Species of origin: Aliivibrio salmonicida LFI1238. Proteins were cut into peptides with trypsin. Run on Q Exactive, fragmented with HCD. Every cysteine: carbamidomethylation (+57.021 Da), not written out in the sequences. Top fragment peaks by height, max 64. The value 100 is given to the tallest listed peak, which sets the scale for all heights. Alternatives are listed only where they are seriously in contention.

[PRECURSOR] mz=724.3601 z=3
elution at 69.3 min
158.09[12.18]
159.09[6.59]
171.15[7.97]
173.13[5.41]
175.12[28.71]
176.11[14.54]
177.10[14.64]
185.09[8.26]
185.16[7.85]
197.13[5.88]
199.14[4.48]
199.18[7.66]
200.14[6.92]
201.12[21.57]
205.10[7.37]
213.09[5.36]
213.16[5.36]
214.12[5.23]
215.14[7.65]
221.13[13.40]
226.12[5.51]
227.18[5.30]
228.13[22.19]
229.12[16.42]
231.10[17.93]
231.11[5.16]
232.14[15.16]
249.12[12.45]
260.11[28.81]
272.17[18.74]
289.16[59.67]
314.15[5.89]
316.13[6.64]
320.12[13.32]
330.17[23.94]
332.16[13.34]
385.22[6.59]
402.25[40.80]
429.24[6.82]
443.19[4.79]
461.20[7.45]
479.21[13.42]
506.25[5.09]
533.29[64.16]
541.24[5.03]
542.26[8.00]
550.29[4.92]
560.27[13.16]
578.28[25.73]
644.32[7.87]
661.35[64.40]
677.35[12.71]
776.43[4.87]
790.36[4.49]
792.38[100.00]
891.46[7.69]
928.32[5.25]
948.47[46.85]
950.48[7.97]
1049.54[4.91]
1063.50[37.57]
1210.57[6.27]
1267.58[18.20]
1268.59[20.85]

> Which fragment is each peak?
175.12 [y1 +R] | 232.14 [y2 +G] | 289.16 [y3 +G] | 402.25 [y4 +L] | 533.29 [y5 +M] | 661.35 [y6 +Q] | 792.38 [y7 +M] | 891.46 [y8 +V] | 948.47 [y9 +G] | 1063.50 [y10 +N(+0.98)] | 1210.57 [y11 +F] | 1267.58 [y12 +G] | 249.12 [b2 +FT] | 479.21 [b4 +TE] | 578.28 [b5 +V] | 677.35 [b6 +V] | 158.09 [y1-NH3] | 385.22 [y4-NH3] | 644.32 [y6-NH3] | 231.11 [b2-H2O] | 332.16 [b3-H2O] | 461.20 [b4-H2O] | 560.27 [b5-H2O] | 221.13 [a2] | 550.29 [a5] | 171.15 [internal VV-CO] | 177.10 [internal GF-CO] | 199.14 [internal VV] | 200.14 [internal VQ-CO] | 201.12 [internal EV-CO] | 205.10 [internal GF] | 213.09 [internal TE-H2O] | 228.13 [internal VQ] | 229.12 [internal EV] | 231.10 [internal TE] | 260.11 [internal MQ] | 320.12 [internal GFN(+0.98)] | 330.17 [internal TEV] | 429.24 [internal TEVV] | 1268.59 [y12 isotope]

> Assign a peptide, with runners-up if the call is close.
{"FTTEVVVQGFN(+0.98)GVMQMLGGR": "99%"}

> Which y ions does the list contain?
y1, y2, y3, y4, y5, y6, y7, y8, y9, y10, y11 and y12.

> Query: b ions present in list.
b2, b4, b5 and b6.

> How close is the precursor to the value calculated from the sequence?
Error in ppm: +1.6 (calculated m/z 724.3590).

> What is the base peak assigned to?
The ion observed at m/z 792.38 is y7. It represents the last 7 residues (MQMLGGR), charge 1+.